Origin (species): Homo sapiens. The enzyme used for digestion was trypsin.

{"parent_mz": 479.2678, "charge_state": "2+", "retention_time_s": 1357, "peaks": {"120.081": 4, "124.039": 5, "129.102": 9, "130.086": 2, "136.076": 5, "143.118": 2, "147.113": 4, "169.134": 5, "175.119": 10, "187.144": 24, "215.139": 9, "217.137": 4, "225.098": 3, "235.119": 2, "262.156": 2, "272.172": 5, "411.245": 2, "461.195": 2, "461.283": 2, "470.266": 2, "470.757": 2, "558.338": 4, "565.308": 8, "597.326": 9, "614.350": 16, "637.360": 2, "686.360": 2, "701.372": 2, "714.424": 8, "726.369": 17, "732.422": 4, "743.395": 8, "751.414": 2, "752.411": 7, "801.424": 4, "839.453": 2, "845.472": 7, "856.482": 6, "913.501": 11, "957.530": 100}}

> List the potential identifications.
TLEWRPR (confidence 99%)

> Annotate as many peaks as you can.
[(175.12, "y1"), (187.14, "a2"), (215.14, "b2"), (272.17, "y2"), (411.25, "y3-NH3"), (470.27, "parent-H2O²⁺"), (470.76, "parent-NH3²⁺"), (597.33, "y4-NH3"), (614.35, "y4"), (686.36, "b5"), (726.37, "y5-NH3"), (743.40, "y5"), (839.45, "y6-NH3"), (856.48, "y6"), (957.53, "parent")]

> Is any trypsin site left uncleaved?
Zero missed sites.

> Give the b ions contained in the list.
b2 and b5.

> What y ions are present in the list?
y1, y2, y4, y5 and y6.

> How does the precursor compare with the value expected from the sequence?
Calculated m/z 479.2669 implies an error of +1.9 ppm.